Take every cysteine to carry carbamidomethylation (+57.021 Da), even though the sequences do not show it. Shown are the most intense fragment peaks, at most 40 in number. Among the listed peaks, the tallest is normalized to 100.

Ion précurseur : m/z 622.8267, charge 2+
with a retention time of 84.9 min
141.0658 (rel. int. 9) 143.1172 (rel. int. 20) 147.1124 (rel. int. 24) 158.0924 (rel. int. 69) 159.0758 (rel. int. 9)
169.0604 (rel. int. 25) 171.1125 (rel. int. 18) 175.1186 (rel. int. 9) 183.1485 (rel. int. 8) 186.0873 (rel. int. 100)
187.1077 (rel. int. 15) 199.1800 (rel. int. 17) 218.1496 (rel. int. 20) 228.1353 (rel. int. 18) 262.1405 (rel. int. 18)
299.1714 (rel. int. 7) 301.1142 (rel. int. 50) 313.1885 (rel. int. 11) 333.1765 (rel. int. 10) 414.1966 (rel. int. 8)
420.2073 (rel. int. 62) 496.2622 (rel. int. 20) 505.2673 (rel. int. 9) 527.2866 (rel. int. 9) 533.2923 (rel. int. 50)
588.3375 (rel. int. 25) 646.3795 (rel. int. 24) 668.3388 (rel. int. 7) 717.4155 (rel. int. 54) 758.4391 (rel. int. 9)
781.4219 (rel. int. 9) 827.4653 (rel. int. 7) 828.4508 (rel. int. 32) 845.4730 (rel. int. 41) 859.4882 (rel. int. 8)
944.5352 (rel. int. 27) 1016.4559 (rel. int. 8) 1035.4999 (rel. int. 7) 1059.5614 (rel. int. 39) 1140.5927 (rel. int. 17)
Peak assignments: 147.11 y1; 262.14 y2; 333.18 y3; 420.21 y4; 533.29 y5; 646.38 y6; 717.42 y7; 845.47 y8; 944.54 y9; 1059.56 y10; 186.09 b2; 301.11 b3; 827.47 y8-H2O; 828.45 y8-NH3; 169.06 b2-NH3; 158.09 a2; 141.07 internal SA-H2O; 159.08 internal SA; 228.14 internal VQ; 299.17 internal VQA; 313.19 internal QAI; 414.20 internal ADVQ
Peptide matches:
1. NADVQAIISADK: secure
Mods: none
Elemental formula: C52H89N15O20
Calculated mass: 1243.6408 Da
Error: -1.6 ppm
Cleavages seen: 10 of 11
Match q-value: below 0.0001
Measured neutral mass: 1243.639 Da
Stretches of unproven order: N1-A2

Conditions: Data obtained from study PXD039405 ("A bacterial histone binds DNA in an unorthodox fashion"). Whole cell extracts or sucrose-gradient fractions digested with LysC/trypsin (iST PreOmics kit); nano-LC C18 with DMSO/formic acid gradients; data-dependent positive mode on Q Exactive (HCD) or LTQ Orbitrap Velos (CID); MaxQuant label-free quantification. Recorded for this sample: organism: Bdellovibrio bacteriovorus; material: cells; extract: whole cell extract; method: Q Exactive, HCD, 120 min gradient. Enzyme: trypsin. The data were collected using HCD fragmentation.